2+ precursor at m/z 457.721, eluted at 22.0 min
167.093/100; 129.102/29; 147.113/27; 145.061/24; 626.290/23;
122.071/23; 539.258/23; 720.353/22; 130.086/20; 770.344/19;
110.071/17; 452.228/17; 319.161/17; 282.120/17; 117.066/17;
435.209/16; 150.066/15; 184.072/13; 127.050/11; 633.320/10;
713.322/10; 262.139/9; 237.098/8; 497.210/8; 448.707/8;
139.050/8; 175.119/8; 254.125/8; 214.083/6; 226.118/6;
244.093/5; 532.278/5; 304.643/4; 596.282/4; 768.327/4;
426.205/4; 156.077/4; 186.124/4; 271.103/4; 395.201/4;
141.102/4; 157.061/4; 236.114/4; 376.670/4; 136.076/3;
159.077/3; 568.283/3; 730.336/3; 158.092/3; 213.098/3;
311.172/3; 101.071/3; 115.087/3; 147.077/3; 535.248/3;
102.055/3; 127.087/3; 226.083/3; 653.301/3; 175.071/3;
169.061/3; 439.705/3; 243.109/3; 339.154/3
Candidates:
1. H[Carbamidomethyl]STGGVGDK, probability 0.55
2. [Carbamidomethyl]-HSTGGVGDK, probability 0.30
These differ only in where the modification sits.
Protein's organism: Homo sapiens | Precursor neutral mass: 913.427 Da
What each peak is under the best match: y1 at 147.113 | y2 at 262.139 | y3 at 319.161 | y6 at 532.278 | y7 at 633.320 | y8 at 720.353 | b2 at 282.120 | b5 at 497.210 | b6 at 596.282 | b7 at 653.301 | b8 at 768.327 | y1-H2O at 129.102 | y1-NH3 at 130.086 | a1 at 167.093 | a2 at 254.125 | a6 at 568.283 | internal TG at 159.077 | imm(H) at 110.071

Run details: The sample under study is from Homo sapiens. Conditions of this sample: material: skin stratum corneum (tape strip); clinical group: actinic keratosis lesion. The peptides come from proteins digested with trypsin. Recorded with HCD fragmentation (instrument: Q Exactive).